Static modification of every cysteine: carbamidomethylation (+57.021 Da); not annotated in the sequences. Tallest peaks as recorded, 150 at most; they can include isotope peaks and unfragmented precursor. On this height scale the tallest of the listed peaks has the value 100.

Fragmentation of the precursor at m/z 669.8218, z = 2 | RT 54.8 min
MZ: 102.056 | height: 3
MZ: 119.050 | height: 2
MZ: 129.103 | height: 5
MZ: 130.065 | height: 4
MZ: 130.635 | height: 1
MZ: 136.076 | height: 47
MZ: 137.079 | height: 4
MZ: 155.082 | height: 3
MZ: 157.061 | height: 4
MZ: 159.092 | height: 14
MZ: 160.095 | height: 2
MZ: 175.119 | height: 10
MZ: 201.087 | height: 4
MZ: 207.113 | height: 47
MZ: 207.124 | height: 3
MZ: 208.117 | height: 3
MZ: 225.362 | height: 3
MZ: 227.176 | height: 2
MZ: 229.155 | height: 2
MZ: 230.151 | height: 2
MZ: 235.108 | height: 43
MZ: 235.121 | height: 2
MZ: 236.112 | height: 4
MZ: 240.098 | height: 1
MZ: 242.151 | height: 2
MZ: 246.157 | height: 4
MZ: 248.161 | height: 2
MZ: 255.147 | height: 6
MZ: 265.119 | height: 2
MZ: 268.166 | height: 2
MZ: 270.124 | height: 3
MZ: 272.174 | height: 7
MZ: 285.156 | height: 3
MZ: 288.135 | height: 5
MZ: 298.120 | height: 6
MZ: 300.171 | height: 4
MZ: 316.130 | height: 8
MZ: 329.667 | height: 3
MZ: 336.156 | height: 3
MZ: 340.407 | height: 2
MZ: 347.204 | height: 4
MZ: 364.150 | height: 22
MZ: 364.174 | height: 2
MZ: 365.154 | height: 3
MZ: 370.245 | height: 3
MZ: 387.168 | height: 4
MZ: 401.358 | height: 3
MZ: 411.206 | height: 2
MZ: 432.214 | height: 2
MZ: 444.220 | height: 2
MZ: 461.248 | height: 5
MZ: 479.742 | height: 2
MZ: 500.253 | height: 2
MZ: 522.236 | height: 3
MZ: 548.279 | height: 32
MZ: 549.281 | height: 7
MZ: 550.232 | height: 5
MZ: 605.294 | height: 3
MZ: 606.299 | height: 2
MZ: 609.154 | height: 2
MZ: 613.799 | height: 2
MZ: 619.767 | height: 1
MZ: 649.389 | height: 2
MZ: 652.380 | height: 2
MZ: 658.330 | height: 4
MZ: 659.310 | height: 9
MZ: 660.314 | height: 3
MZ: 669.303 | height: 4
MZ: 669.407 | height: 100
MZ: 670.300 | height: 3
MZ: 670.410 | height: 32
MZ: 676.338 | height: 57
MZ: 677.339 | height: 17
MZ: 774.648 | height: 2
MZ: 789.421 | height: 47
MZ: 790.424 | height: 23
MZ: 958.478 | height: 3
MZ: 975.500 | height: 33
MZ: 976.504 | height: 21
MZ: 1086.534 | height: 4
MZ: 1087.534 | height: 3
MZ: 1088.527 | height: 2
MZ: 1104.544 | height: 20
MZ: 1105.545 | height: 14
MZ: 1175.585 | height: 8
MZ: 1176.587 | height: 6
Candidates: {"YAEWLQSNTAR": 0.90}
Molecular formula: C59H87N17O19
Calculated monoisotopic mass: 1337.6364 Da
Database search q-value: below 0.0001
Neutral mass: 1337.629 Da
Peak annotations: imm(E) = 102.056, imm(Y) = 136.076, imm(Y) iso1 = 137.079, imm(W) = 159.092, imm(W) iso1 = 160.095, y1 = 175.119, AE internal = 201.087, a2 = 207.113, a2 iso1 = 208.117, b2 = 235.108, b2 iso1 = 236.112, LQ internal = 242.151, y2 = 246.157, WL-CO internal = 272.174, EW-CO internal = 288.135, EW-H2O internal = 298.120, WL internal = 300.171, EW internal = 316.130, y6-H2O^2 = 329.667, a3 = 336.156, y3 = 347.204, b3 = 364.150, b3 iso1 = 365.154, AEW internal = 387.168, y4-NH3 = 444.220, y4 = 461.248, y8-NH3^2 = 479.742, AEWL internal = 500.253, a4 = 522.236, y5 = 548.279, y5 iso1 = 549.281, b4 = 550.232, y6-H2O = 658.330, y6-NH3 = 659.310, y6-NH3 iso1 = 660.314, y6 = 676.338, y6 iso1 = 677.339, y7 = 789.421, y7 iso1 = 790.424, y8-NH3 = 958.478, y8 = 975.500, y8 iso1 = 976.504, y9-H2O = 1086.534, y9-H2O iso1 = 1087.534, y9 = 1104.544, y9 iso1 = 1105.545, y10 = 1175.585, y10 iso1 = 1176.587

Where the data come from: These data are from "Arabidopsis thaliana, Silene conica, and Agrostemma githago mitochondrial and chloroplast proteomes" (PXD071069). Recorded for this sample: organism: Arabidopsis thaliana; strain: Col-0; material: purified chloroplasts from rosette leaves; time: about 9 weeks after sowing; medium: potting mix, short day (10 h light); extract: PreOmics iST lysis, S-trap tryptic digest. The protease here was trypsin. Acquired on Q Exactive HF with HCD.